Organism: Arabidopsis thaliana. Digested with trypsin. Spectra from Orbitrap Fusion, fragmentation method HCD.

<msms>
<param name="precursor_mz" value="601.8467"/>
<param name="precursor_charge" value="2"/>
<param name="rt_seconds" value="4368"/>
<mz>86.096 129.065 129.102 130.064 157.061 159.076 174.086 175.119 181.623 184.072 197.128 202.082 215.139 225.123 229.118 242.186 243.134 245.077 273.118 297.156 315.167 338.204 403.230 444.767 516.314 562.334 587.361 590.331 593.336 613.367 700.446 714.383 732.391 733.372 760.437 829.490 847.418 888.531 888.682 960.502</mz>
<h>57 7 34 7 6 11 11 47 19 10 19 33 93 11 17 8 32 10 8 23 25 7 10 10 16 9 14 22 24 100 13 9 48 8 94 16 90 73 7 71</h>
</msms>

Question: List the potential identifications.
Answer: NSIKFPILDR (confidence 0.99)

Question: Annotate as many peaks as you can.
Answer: 175.119 y1, 403.230 y3, 516.314 y4, 613.367 y5, 760.437 y6, 888.531 y7, 444.767 y7++, 202.082 b2, 315.167 b3, 590.331 b5, 273.118 y2-NH3, 184.072 b2-H2O, 297.156 b3-H2O, 174.086 a2, 562.334 a5, 593.336 parent-NH3++, 229.118 int LD, 242.186 int IK, 86.096 immonium L/I

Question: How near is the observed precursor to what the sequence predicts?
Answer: Calculation gives m/z 601.8482, hence an error of -2.5 ppm.